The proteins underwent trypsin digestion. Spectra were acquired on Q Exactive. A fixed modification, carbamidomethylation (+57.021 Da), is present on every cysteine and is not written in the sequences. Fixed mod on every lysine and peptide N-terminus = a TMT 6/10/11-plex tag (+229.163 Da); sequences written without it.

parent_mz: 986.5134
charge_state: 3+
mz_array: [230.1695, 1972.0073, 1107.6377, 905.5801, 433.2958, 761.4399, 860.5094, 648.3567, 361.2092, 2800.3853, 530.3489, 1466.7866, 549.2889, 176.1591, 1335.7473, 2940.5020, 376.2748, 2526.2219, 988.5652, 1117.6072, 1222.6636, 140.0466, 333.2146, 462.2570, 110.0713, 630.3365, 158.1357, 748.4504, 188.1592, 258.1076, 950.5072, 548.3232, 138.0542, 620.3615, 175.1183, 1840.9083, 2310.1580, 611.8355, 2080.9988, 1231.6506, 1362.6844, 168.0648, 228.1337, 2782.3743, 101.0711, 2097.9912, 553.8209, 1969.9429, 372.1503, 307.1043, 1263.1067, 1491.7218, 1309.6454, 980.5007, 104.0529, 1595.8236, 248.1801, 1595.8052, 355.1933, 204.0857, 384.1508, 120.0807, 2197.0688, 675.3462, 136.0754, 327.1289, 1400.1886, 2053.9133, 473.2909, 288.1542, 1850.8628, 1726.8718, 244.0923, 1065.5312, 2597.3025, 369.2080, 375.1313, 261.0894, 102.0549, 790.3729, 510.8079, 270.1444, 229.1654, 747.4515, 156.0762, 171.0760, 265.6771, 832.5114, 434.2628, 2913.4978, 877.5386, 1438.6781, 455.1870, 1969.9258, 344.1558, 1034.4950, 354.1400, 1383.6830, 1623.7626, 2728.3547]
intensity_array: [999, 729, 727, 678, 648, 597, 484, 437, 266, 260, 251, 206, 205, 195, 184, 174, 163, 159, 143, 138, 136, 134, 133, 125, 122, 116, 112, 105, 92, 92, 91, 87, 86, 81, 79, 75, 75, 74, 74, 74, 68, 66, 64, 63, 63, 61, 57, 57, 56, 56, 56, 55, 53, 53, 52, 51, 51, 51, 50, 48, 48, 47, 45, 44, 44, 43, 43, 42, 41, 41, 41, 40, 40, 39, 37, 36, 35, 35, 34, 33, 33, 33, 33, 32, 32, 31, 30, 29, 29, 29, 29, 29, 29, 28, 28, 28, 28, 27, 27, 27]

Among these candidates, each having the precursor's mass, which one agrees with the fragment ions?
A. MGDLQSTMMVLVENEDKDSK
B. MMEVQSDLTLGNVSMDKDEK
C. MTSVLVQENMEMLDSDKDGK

C

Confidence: 99%
Labelled peaks: imm Q 101.0711, imm E 102.0549, imm M 104.0529, int VQ 228.1337, cleaved tag 230.1695, int EN 244.0923, int QE 258.1076, int ME 261.0894, int TSV-H2O 270.1444, int TSV 288.1542, a1 333.2146, int QEN-H2O 354.1400, b1 361.2092, int QEN 372.1503, int ENM 375.1313, y1 376.2748, y2 433.2958, a2 434.2628, b2 462.2570, int DK 473.2909, y5 2+ 510.8079, y3 548.3232, b3 549.2889, y7 2+ 611.8355, a4 620.3615, b4 648.3567, int DSDK 675.3462, b5 761.4399, a6 832.5114, b6 860.5094, y4 905.5801, precursor-H2O 3+ 980.5007, b7 988.5652, y6 1107.6377, b8 1117.6072, y7 1222.6636, b9 1231.6506, b18 2+ 1263.1067, y8 1335.7473, b10 1362.6844, y9 1466.7866, b11 1491.7218, y10 1595.8236, y11 1726.8718, y12 1840.9083, y13 1969.9429, y14-NH3 2080.9988, y14 2097.9912, y15 2197.0688, y16 2310.1580, y19 2597.3025